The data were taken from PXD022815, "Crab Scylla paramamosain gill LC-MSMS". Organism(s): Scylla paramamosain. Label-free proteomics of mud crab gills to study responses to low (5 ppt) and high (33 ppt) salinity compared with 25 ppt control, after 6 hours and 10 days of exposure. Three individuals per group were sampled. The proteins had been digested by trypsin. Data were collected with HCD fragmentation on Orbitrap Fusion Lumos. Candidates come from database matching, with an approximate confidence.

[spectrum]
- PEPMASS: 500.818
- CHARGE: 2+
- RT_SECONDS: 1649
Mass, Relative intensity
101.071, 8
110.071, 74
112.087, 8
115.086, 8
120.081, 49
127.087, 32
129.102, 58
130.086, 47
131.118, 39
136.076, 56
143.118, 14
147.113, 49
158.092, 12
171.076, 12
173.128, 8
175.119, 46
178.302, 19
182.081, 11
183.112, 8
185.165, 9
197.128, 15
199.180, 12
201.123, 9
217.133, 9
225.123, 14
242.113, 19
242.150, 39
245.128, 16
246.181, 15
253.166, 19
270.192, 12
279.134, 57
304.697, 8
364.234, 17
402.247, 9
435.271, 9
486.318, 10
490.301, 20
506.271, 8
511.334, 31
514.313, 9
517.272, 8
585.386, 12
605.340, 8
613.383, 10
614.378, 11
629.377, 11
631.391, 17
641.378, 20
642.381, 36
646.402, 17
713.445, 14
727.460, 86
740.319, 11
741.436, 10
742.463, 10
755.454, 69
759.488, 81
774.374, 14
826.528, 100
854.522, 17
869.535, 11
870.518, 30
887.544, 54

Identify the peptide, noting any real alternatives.
LQLRPFVK, probability 99%

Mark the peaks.
147.11 -> y1, 246.18 -> y2, 490.30 -> y4, 646.40 -> y5, 759.49 -> y6, 887.54 -> y7, 242.15 -> b2, 511.33 -> b4, 304.70 -> b5^2, 755.45 -> b6, 854.52 -> b7, 129.10 -> y1-H2O, 130.09 -> y1-NH3, 629.38 -> y5-NH3, 742.46 -> y6-NH3, 870.52 -> y7-NH3, 225.12 -> b2-NH3, 727.46 -> a6, 826.53 -> a7, 514.31 -> int. LRPF, 101.07 -> Q immonium, 112.09 -> R-NH3 immonium, 120.08 -> F immonium

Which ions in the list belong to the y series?
y1, y2, y4, y5, y6 and y7.

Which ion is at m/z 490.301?
What appears at m/z 490.301 is y4, namely the last 4 residues (PFVK), charge 1+.